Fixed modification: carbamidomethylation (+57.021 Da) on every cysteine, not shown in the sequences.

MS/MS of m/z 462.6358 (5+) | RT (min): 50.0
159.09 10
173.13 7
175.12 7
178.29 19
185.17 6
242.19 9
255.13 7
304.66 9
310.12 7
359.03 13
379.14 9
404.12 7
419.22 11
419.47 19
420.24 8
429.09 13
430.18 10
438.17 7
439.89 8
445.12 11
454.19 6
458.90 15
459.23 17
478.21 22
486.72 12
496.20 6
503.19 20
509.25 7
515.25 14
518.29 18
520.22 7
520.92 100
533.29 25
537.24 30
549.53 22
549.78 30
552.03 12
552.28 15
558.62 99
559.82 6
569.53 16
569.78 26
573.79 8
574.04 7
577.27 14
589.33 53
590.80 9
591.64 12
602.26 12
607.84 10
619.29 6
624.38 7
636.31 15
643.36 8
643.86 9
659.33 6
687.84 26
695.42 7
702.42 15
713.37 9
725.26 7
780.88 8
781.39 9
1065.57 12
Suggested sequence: NGHEVVLWGHDPEHIATLER (very strong)
Modifications: none | Elemental formula: C102H153N31O31 | Error: +3.3 ppm | Share of listed intensity explained: 56% | Bonds covered: 14 of 19 | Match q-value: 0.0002 | Protein's organism: Escherichia coli | Measured neutral mass: 2308.143 Da
Marked peaks:
520.92,y(13)+++
558.62,y(14)+++
589.33,y(5)+
537.24,b(5)+
687.84,y(12)++
533.29,y(9)++
518.29,y(4)+
459.23,precursor-NH3^5
702.42,y(6)+
458.90,y(12)+++
636.31,b(6)+
591.64,y(15)+++
1065.57,y(9)+
159.09,immonium W
781.39,y(13)++ isotope
590.80,y(10)++
713.37,y(18)+++
439.89,y(11)+++
780.88,y(13)++
420.24,y(7)++
438.17,b(4)+
175.12,y(1)+
520.22,b(5)-NH3+
310.12,int. GHD
509.25,a(5)+
659.33,y(11)++
496.20,int. WGHD
619.29,b(6)-NH3+

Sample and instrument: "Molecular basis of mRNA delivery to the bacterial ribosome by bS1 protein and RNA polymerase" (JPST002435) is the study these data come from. This sample is of Escherichia coli origin. The sample: fraction: peptide SEC fraction 9. The protein sample was treated with trypsin for digestion. The peptide ions were fragmented by HCD; the mass spectrometer was Orbitrap Fusion Lumos.